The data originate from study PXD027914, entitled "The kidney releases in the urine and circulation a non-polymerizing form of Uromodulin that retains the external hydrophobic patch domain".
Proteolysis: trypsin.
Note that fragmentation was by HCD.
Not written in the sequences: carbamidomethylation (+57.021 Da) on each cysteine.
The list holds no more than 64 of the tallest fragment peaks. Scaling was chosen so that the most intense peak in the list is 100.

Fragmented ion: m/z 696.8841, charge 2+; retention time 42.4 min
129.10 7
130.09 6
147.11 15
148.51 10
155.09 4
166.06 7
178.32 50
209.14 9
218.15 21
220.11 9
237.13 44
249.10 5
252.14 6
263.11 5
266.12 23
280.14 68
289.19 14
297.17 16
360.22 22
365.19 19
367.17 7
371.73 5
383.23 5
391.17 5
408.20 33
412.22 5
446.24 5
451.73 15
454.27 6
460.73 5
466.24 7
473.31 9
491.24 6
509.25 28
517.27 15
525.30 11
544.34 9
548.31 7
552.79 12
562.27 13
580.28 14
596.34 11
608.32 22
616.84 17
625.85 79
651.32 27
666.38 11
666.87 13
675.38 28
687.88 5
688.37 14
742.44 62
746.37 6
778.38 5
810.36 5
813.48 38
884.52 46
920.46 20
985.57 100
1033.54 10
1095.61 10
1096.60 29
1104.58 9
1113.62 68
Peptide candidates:
1. (carb)-VHQTAAPTAIAAAK [75%]
2. none of these [25%]
Neutral mass: 1391.754 Da
Peak labels:
* 985.57 = y11
* 625.85 = y13++
* 1113.62 = y12
* 280.14 = b2
* 742.44 = y8
* 884.52 = y10
* 813.48 = y9
* 408.20 = b3
* 1096.60 = y12-NH3
* 509.25 = b4
* 651.32 = b6
* 266.12 = int HQ
* 360.22 = y4
* 218.15 = y2
* 920.46 = b9
* 616.84 = y13-H2O++
* 451.73 = b9-H2O++
* 517.27 = b10++
* 147.11 = y1
* 688.37 = precursor-NH3++
* 580.28 = b5
* 289.19 = y3
* 562.27 = b5-H2O
* 552.79 = b11++
* 525.30 = int PTAIAA
* 1033.54 = b10
* 1095.61 = y12-H2O
* 473.31 = y5
* 544.34 = y6
* 1104.58 = b11
* 129.10 = y1-H2O
* 367.17 = int HQT
* 548.31 = y12-H2O++
* 491.24 = b4-H2O
* 252.14 = a2
* 130.09 = y1-NH3
* 454.27 = int PTAIA
* 391.17 = b3-NH3
* 687.88 = precursor-H2O++
* 371.73 = y8++
* 383.23 = int PTAI
* 460.73 = b9++